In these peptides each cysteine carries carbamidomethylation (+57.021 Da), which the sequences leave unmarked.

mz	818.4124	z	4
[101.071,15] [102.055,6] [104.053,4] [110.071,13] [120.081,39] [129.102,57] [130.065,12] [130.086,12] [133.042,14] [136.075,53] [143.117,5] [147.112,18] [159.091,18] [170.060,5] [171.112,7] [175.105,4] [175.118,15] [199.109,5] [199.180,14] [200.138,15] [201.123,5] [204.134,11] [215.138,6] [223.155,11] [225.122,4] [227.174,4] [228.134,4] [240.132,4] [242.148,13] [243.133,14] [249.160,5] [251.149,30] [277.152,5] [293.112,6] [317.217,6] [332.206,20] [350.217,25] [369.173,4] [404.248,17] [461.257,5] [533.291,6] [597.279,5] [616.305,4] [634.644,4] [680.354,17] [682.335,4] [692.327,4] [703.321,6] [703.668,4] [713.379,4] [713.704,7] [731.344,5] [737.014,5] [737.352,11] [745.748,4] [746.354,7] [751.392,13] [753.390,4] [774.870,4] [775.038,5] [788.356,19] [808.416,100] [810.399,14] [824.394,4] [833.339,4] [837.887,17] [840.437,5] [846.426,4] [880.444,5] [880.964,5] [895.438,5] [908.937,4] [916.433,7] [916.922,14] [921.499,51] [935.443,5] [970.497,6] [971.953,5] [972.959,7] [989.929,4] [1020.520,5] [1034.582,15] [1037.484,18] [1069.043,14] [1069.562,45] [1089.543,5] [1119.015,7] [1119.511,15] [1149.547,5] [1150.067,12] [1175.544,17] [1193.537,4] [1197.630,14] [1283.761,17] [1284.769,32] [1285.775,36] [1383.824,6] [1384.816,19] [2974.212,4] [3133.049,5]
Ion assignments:
147.112 y_1 +K
204.134 y_2 +G
317.217 y_3 +L
404.248 y_4 +S
533.291 y_5 +E
680.354 y_6 +F
751.392 y_7 +A
808.416 y_8 +G
921.499 y_9 +L
461.257 y_9(2+)
1034.582 y_10 +L
1197.630 y_11 +Y
703.321 b_6
731.344 b_12(2+)
916.433 b_15(2+) +ELQ
972.959 b_16(2+) +L
1037.484 b_17(2+) +E
1119.015 b_18(2+) +Y
746.354 b_18(3+)
1175.544 b_19(2+) +L
129.102 y_1-H2O
130.086 y_1-NH3
175.105 a_2
242.148 int. LGA
101.071 Q immonium
102.055 E immonium
120.081 F immonium
136.075 Y immonium
1119.511 b_18(2+) M+1
Best candidate: TTKNEEEN[Deamidated]EKEKELQLEYLLGAFESLGK - favoured, 65%; or TTKNEEENEKEKELQ[Deamidated]LEYLLGAFESLGK - outside chance, 20%; or TTKN[Deamidated]EEENEKEKELQLEYLLGAFESLGK - outside chance, 10%
Source protein: Proteasome adapter and scaffold protein ECM29 (ECPAS, Q5VYK3)
Location: 1674-1701
Protein's organism: Homo sapiens
Measured neutral mass: 3269.620 Da

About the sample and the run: Species of origin: Homo sapiens. Sample conditions: material: ejaculated spermatozoa. Proteolysis was carried out with trypsin. Peptides were fragmented with HCD.